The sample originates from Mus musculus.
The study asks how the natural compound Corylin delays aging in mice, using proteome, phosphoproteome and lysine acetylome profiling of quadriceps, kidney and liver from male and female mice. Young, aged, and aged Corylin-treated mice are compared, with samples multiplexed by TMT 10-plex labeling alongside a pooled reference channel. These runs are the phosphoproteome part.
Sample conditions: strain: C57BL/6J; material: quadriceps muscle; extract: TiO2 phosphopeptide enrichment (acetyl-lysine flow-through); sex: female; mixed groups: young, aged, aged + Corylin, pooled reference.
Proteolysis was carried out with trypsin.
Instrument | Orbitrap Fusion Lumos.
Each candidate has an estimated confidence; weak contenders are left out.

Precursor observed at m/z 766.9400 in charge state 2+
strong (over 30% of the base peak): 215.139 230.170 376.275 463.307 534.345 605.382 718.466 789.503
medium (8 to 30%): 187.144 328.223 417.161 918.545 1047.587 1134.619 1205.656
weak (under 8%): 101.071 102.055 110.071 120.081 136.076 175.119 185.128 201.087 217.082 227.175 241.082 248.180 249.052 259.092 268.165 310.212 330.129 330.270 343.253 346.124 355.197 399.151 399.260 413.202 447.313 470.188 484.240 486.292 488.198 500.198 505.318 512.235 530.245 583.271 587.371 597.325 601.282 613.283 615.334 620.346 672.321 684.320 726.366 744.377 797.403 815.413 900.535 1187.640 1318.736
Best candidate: TLLASEEAIAASK[TMT6plex]
Chance of being right: 99%
Intensity explained: 87% | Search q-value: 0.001 | Species: Mus musculus
Ion assignments: 102.055 E immonium; 185.128 internal LA; 187.144 a2; 201.087 internal EA; 215.139 b2; 217.082 internal SE; 227.175 internal LL; 230.170 cleaved tag; 241.082 internal EE-H2O; 259.092 internal EE; 310.212 b3-H2O; 328.223 b3; 330.129 internal EEA; 346.124 internal SEE; 376.275 y1; 399.260 b4; 417.161 internal ASEE; 463.307 y2; 486.292 b5; 534.345 y3; 587.371 y4-H2O; 597.325 b6-H2O; 605.382 y4; 615.334 b6; 718.466 y5; 726.366 b7-H2O; 744.377 b7; 789.503 y6; 797.403 b8-H2O; 815.413 b8; 900.535 y7-H2O; 918.545 y7; 1047.587 y8; 1134.619 y9; 1187.640 y10-H2O; 1205.656 y10; 1318.736 y11